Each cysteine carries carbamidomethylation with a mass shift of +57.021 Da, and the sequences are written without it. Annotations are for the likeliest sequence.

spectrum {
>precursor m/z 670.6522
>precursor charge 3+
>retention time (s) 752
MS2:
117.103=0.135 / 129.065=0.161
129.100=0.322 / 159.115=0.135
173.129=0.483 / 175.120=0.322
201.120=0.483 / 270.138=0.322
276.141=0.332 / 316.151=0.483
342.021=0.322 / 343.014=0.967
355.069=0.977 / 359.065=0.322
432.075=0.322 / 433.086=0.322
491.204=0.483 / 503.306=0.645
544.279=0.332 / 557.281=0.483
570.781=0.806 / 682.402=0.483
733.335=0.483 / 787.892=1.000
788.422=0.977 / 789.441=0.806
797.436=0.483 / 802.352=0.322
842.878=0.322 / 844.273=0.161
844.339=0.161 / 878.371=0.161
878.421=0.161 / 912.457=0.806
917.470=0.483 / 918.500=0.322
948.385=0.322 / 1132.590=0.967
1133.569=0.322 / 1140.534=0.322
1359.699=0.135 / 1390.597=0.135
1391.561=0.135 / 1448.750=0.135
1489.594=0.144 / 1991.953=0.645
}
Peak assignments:
503.306,y4
788.422,y7 +GEV
917.470,y8 +E
1359.699,y12
787.892,y14^2 +SQ
878.371,b7
129.100,y1-18
948.385,b8-17
1390.597,b12-18
1391.561,b12-17
Call: QFCSQVQSQEGEVPMKK 90%
PTMs: only the fixed ones
Molecular formula: C84H136N24O29S2
Calculated mass: 2008.9346 Da
Intensity explained: 22%
Backbone bonds with an ion: 6 of 16
Measured neutral mass: 2008.935 Da
Order not shown by the fragments: Q1-C3, S4-Q5, V6-Q7, S8-Q9, G11-V13, P14-K17

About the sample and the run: Experimental condition: organism: Schwanniomyces etchellsii; strain: CECT 11406; material: yeast cells. Digestion enzyme: trypsin. Acquired on TripleTOF 6600+.